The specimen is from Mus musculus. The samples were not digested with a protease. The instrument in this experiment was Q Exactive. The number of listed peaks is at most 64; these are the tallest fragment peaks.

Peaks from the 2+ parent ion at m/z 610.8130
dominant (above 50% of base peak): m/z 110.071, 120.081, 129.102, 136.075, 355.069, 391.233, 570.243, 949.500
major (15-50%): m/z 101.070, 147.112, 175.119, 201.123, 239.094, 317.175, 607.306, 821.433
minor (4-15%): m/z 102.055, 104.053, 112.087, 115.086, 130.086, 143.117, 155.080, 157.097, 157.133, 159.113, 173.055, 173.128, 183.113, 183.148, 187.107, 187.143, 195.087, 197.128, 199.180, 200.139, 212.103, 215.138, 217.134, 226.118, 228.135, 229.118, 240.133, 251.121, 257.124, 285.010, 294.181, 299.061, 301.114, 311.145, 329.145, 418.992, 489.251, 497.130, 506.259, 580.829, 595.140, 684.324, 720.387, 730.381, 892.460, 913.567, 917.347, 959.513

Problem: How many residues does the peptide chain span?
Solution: 12 residues.

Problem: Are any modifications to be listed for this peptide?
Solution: No reportable modification.

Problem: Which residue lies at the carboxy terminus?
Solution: It is lysine (K).

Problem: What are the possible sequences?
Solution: GDVGATITDPFK
Confidence: 99%

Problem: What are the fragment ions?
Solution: 120.081 -> imm F, 129.102 -> y1-H2O, 130.086 -> y1-NH3, 147.112 -> y1, 173.055 -> b2, 228.135 -> internal VGA, 294.181 -> y2, 329.145 -> b4, 391.233 -> y3, 506.259 -> y4, 607.306 -> y5, 720.387 -> y6, 821.433 -> y7, 949.500 -> y9

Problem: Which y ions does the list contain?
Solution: y1, y2, y3, y4, y5, y6, y7 and y9.

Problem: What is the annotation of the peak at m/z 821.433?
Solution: The m/z 821.433 peak is y7, meaning the last 7 residues (TITDPFK), charge 1+.

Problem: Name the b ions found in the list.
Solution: b2 and b4.

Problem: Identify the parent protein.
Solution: Destrin (Dstn, Q9R0P5), residues 58 to 69.